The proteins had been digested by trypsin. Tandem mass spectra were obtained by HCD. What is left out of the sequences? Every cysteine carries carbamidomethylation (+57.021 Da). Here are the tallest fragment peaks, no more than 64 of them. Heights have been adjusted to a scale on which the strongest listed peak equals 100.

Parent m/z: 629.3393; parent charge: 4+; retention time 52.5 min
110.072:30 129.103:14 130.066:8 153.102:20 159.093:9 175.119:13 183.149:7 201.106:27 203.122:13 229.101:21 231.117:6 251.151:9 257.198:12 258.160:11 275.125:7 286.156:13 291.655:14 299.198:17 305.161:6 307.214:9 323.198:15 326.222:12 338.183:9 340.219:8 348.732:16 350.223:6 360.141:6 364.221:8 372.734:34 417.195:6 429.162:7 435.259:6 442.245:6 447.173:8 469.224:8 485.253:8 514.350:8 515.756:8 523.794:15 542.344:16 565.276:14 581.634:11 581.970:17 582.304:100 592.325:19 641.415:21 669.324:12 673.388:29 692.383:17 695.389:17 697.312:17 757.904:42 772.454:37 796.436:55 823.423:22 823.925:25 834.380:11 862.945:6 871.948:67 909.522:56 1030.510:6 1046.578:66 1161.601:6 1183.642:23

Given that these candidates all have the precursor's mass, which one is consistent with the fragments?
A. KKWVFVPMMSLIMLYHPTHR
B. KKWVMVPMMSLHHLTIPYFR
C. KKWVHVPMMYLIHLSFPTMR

B.

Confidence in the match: 0.99
Identified fragments: Imm-H = 110.072, b2++ = 129.103, Imm-W = 159.093, y1 = 175.119, internal PM-CO = 201.106, internal VM-CO = 203.122, internal PM = 229.101, internal VM = 231.117, internal LH = 251.151, b2 = 257.198, b6+++ = 258.160, internal HH = 275.125, internal WV = 286.156, y4++ = 291.655, y2-NH3 = 305.161, internal SLH = 338.183, internal PMM = 360.141, internal WVM = 417.195, b7++ = 435.259, internal PMMS = 447.173, internal MSLH = 469.224, y3 = 485.253, a4 = 514.350, y8++ = 523.794, b4 = 542.344, y4-NH3 = 565.276, y14+++ = 581.634, y14+++ 13C = 581.970, y4 = 582.304, y9++ = 592.325, b5 = 673.388, y11++ = 692.383, y5 = 695.389, y12++ = 757.904, b6 = 772.454, y6 = 796.436, y13++ = 823.423, y13++ 13C = 823.925, y14-H2O++ = 862.945, y14++ = 871.948, y7 = 909.522, y8 = 1046.578, b19-H2O++ = 1161.601, y9 = 1183.642